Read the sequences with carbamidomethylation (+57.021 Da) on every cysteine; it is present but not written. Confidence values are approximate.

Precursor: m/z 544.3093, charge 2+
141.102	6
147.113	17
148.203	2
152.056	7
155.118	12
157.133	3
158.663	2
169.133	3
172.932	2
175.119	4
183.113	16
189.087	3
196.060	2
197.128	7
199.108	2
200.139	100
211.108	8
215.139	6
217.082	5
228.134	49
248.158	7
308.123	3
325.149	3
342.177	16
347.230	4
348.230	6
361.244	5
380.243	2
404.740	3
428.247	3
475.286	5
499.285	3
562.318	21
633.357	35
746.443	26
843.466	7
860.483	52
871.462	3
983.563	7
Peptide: NLNLASNLTK, probability 99%
Chemical formula: C46H82N14O16 | Calculated monoisotopic mass: 1086.6033 Da | Error: +0.7 ppm | Matched intensity: 76% | Backbone bonds with an ion: 8 of 9 | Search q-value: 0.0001 | Protein match: Nucleolar protein 6 (nol-6, Q95XY4) | Location: 326-335 | Protein's organism: Caenorhabditis elegans | Observed mass: 1086.604 Da
Annotation: y1 at 147.11, internal LT-18 at 197.13, a2 at 200.14, b2-17 at 211.11, internal LT at 215.14, b2 at 228.13, y2 at 248.16, b3-17 at 325.15, b3 at 342.18, y3 at 361.24, y4 at 475.29, y5 at 562.32, y6 at 633.36, y7 at 746.44, y8 at 860.48

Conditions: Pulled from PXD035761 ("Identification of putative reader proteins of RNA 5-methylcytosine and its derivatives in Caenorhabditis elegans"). Source organism: Caenorhabditis elegans. Recorded for this sample: material: whole worm lysate, RNA bait pulldown; time: gravid adult; medium: NGM plates with E. coli HB101. Enzymatic digestion was performed using trypsin. The mass spectrometer used for acquisition was Q Exactive. Processing: isotope clusters collapsed and converted to charge 1; other peaks left as measured.